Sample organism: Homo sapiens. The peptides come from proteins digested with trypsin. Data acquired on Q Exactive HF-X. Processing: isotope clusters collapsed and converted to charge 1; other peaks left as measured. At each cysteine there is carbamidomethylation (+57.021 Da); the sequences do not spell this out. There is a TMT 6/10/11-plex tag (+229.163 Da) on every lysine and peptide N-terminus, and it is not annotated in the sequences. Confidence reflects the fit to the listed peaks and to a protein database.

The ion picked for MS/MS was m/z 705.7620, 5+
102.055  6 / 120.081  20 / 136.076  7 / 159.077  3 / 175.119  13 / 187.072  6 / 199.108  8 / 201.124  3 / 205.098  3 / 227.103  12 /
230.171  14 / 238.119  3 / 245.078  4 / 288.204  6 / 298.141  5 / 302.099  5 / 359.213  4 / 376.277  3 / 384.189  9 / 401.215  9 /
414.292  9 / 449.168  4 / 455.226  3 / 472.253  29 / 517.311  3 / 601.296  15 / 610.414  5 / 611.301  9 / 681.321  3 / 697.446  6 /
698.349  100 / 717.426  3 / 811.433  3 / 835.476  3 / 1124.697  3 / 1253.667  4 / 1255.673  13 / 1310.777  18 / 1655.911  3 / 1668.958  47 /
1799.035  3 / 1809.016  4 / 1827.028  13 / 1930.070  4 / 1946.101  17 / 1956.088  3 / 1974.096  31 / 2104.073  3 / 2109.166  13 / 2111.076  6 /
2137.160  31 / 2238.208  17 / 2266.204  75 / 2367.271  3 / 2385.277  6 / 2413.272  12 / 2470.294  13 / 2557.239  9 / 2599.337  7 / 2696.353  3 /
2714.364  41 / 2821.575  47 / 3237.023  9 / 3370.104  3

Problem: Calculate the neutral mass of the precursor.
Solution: The m/z less the proton mass (1.00728), all multiplied by 5, is 3523.774 Da.

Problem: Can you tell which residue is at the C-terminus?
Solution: Arginine [R].

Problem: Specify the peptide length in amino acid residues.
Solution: It has 24 residues.

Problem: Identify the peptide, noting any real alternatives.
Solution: EHDVKKEDGTFYEFGEDIPEAPER
Confidence in the match: 99%

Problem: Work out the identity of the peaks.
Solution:
mz,ion
102.055,immonium E
120.081,immonium F
136.076,immonium Y
159.077,internal-GT
175.119,y1
187.072,internal-GE
199.108,internal-PE-CO
205.098,internal-FG
227.103,internal-PE
230.171,intact tag
245.078,internal-ED
298.141,internal-PEA
302.099,internal-EDG
359.213,b1
384.189,y3-NH3
401.215,y3
449.168,internal-FGED
455.226,y4-NH3
472.253,y4
601.296,y5
611.301,b3
681.321,y6-NH3
698.349,y6
811.433,y7
1668.958,b8
1799.035,a10
1809.016,b10-H2O
1827.028,b10
1946.101,a11
1956.088,b11-H2O
1974.096,b11
2109.166,a12
2137.160,b12
2238.208,a13
2266.204,b13
2385.277,a14
2413.272,b14
2470.294,b15
2599.337,b16
2696.353,b17-H2O
2714.364,b17

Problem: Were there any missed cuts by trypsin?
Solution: 2, after K5 and K6.

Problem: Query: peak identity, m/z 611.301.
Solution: m/z 611.301 is due to b3, that is, the first 3 residues (EHD), charge 1+.

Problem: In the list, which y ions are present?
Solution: y1, y3, y4, y5, y6 and y7.